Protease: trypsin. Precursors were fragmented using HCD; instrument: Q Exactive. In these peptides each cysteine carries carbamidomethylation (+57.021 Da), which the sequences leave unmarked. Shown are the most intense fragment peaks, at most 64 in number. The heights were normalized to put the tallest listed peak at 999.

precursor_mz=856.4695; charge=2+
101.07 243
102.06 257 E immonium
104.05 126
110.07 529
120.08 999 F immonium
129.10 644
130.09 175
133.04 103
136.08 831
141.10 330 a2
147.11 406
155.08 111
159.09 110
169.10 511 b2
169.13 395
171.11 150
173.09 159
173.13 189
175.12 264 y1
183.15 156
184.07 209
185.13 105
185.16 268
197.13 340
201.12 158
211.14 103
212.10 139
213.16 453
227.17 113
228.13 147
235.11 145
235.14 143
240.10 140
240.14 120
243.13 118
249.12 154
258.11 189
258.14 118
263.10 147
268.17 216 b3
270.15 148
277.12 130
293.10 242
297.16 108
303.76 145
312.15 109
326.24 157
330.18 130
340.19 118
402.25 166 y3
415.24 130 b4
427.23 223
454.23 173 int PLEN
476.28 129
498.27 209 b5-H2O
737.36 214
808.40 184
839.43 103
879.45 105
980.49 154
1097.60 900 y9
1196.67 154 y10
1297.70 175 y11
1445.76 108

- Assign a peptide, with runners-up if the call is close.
  APVFTVPLENIENLR
Confidence: 99%
Other candidates: none close

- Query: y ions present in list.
  y1, y3, y9, y10 and y11.

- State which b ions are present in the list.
  b2, b3 and b4.